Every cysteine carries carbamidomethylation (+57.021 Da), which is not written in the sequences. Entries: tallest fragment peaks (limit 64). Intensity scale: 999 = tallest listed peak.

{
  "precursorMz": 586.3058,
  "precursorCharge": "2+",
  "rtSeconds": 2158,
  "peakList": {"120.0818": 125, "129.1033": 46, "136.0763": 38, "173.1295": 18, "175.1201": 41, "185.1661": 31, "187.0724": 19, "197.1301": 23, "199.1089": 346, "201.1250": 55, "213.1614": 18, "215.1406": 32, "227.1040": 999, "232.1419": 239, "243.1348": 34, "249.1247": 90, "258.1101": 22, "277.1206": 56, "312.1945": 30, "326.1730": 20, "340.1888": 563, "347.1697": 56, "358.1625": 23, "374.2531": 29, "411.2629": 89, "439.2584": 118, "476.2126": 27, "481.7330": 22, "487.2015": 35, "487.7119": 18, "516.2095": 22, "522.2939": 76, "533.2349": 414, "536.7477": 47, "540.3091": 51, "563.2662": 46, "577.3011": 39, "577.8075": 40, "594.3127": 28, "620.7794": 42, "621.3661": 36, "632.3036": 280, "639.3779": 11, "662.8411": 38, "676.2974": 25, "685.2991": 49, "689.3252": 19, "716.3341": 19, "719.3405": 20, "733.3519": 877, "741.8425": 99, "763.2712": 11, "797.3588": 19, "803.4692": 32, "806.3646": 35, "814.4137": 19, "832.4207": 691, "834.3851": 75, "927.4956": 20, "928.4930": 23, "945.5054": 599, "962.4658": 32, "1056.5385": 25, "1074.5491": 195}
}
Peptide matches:
- PEIVTVGEDGR | 99%
Modified residues: none; Chemical formula: C49H82N14O19; Calculated monoisotopic mass: 1170.5881 Da; Error: +7.7 ppm; Protein match: Nucleoporin Nup43 (NUP43, Q8NFH3); Residues: 142-152; Species: Homo sapiens; Precursor neutral mass: 1170.597 Da
Assignments: int VT-CO at 173.1295 | y1 at 175.1201 | int IV-CO at 185.1661 | int GE at 187.0724 | a2 at 199.1089 | int VT at 201.1250 | int IV at 213.1614 | int EI-CO at 215.1406 | b2 at 227.1040 | y2 at 232.1419 | int EI at 243.1348 | a3 at 312.1945 | b3 at 340.1888 | y3 at 347.1697 | a4 at 411.2629 | b4 at 439.2584 | y4 at 476.2126 | y5-NH3 at 516.2095 | b5-H2O at 522.2939 | y5 at 533.2349 | b5 at 540.3091 | precursor-H2O^2+ at 577.3011 | precursor-H2O^2+ 13C at 577.8075 | b6-H2O at 621.3661 | y6 at 632.3036 | b6 at 639.3779 | y7 at 733.3519 | y8-H2O at 814.4137 | y8 at 832.4207 | y9-H2O at 927.4956 | y9-H2O 13C at 928.4930 | y9 at 945.5054 | y10-H2O at 1056.5385 | y10 at 1074.5491

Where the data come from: Origin (species): Homo sapiens. MS/MS fragmentation: HCD.